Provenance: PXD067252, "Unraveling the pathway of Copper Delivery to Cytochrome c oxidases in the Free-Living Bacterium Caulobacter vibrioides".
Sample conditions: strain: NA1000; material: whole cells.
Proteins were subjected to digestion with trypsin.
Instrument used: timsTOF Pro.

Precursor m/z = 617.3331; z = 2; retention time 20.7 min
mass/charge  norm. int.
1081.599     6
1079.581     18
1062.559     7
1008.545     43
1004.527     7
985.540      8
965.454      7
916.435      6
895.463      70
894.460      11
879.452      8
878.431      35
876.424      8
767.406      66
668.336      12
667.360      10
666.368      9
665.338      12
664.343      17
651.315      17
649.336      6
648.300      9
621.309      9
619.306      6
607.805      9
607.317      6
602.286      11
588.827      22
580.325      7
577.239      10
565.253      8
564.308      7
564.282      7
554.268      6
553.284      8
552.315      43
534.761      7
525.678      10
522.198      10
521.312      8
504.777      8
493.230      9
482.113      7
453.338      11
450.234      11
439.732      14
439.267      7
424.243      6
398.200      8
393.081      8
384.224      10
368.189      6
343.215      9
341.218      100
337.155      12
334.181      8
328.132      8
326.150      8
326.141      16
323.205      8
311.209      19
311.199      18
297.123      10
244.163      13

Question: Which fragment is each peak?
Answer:
  244.163 y2+ +PK
  341.218 y3+ +P
  552.315 y5+ +PN
  767.406 y7+ +TN
  895.463 y8+ +Q
  1008.545 y9+ +L
  504.777 y9++
  1079.581 y10+ +A
  588.827 y11++ +P
  323.205 y3-H2O+
  649.336 y6-NH3+
  878.431 y8-NH3+
  1062.559 y10-NH3+
  450.234 b5-NH3+
  664.343 b7-H2O+
  876.424 b9-NH3+

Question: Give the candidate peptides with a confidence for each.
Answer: {"GPALQTNPNPPK": "secure, 99%"}